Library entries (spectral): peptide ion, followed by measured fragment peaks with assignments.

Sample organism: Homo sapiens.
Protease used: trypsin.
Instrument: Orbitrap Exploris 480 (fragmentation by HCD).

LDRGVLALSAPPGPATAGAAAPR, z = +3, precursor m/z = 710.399
120.0807 : 8
129.1023 : 16
136.0757 : 12
141.1021 : 3
148.0605 : 8
155.0818 : 3 int PG
159.0920 : 4
175.1195 : 5 y1
187.0717 : 4
228.4638 : 11
245.0778 : 3
252.1338 : 6 int PPG
255.1447 : 4 y2-NH3
263.0872 : 7
441.7411 : 4 y10^2+
454.2719 : 3 b9-H2O^2+
518.7791 : 15 y12^2+
542.3030 : 9 y6
567.3059 : 100 y13^2+
613.3395 : 6 y7
674.3890 : 5
684.3875 : 3
698.3724 : 3
714.3889 : 9 y8
725.4290 : 10 b7
785.4249 : 4 y9
794.4505 : 5 b17^2+
837.4459 : 4
838.4744 : 5
865.4830 : 3
882.4795 : 12 y10
897.5485 : 3 a9
907.5345 : 8 b9-H2O
909.1207 : 5
925.5485 : 9 b9
939.4988 : 11 y11
968.5886 : 39 a10
996.5829 : 42 b10
1036.5519 : 32 y12
1133.6012 : 17 y13
Match probability: 0.99

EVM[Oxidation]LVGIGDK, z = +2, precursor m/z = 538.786
120.0806 : 11
129.1022 : 100 y1-H2O
130.0861 : 16 y1-NH3
136.0755 : 10
143.1178 : 8
147.1128 : 31 y1
159.1116 : 6
175.1190 : 11
183.1126 : 17
187.1441 : 11
197.1649 : 13
201.1233 : 42 a2
228.4816 : 8
229.1190 : 6 b2
233.1314 : 10 int M[Oxidation]L-CO
260.1975 : 6
261.1260 : 6 int M[Oxidation]L
262.1391 : 8 y2
294.1447 : 6
319.1609 : 33 y3
358.1426 : 85 b3-H2O
376.1534 : 7 b3
392.7312 : 11
432.2848 : 7
471.2265 : 8 b4-H2O
478.3011 : 7
489.2656 : 61 y5
497.7794 : 8
557.3073 : 7
575.3184 : 8
588.3337 : 36 y6
616.4023 : 7
676.3525 : 6
701.4191 : 28 y7
763.4670 : 8
777.3975 : 15
784.4564 : 18 y8-CH4SO
834.5059 : 33
848.4509 : 13 y8
947.5803 : 10
Match probability: 0.99

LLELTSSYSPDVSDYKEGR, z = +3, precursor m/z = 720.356
120.0807 : 11
129.1023 : 8
136.0756 : 29 imm(Y)
173.1285 : 9
197.1286 : 8 int LT-H2O
199.1803 : 90 a2
201.1235 : 14
213.0869 : 10 int PD
215.1387 : 26 int LT
223.1072 : 10 int SY-CO
227.1752 : 64 b2
228.4695 : 24
232.1399 : 15 y2
243.1338 : 25 int LE
251.1023 : 12 int SY
258.1086 : 10
320.1234 : 11 int SSY-H2O
326.1711 : 10
338.1339 : 9 int SSY
356.2173 : 39 b3
361.1826 : 8 y3
477.2403 : 8 y8^2+
583.2764 : 53 y10^2+
626.7926 : 31 y11^2+
652.3397 : 22 y5
708.3282 : 9 y12^2+
751.8347 : 11 y13^2+
752.3456 : 7
767.3689 : 12 y6
794.3655 : 7
795.3582 : 11 y14^2+
845.8799 : 17 y15^2+
854.3984 : 36 y7
953.4656 : 21 y8
1068.4939 : 13 y9
1070.4806 : 10
1141.5128 : 10
1165.5459 : 100 y10
1252.5776 : 42 y11
1415.6456 : 11 y12
Match probability: 0.99